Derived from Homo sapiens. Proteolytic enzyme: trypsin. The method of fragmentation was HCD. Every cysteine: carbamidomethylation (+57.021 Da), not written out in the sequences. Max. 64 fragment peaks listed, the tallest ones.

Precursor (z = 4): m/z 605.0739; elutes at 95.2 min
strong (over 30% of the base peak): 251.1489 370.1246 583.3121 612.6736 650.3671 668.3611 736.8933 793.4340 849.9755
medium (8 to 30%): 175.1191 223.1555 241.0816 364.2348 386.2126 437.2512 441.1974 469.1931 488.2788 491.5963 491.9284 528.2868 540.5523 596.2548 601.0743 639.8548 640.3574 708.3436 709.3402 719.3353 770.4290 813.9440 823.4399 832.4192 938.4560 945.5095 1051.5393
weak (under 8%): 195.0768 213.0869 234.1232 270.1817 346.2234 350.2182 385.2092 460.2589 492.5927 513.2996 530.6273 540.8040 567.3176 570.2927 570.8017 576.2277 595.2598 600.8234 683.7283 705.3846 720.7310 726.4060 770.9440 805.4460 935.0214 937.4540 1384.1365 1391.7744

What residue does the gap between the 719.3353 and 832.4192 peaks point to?
Observed 113.0839, residue mass 113.0841, matched to leucine or isoleucine (L/I).

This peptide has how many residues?
20 residues.

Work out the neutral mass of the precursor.
2416.266 Da, obtained as 4 × (m/z − 1.00728).

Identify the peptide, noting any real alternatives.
{"(pyro)-QEEVLHILHGLGWTLRDYVR": 0.99}

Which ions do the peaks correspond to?
y1 (175.1191), a2 (213.0869), internal LH-CO (223.1555), b2 (241.0816), internal LH (251.1489), internal VLH (350.2182), internal LHI (364.2348), b3 (370.1246), y3 (437.2512), a4 (441.1974), b4 (469.1931), y12+++ (491.5963), y12+++ iso1 (491.9284), b10++ (570.2927), y9++ (583.3121), precursor-NH3++++ (600.8234), y15+++ (612.6736), y10++ (639.8548), y16+++ (650.3671), y11++ (668.3611), b6 (719.3353), y18+++ (726.4060), y12++ (736.8933), y13++ (793.4340), b7 (832.4192), y14++ (849.9755), b8 (945.5095)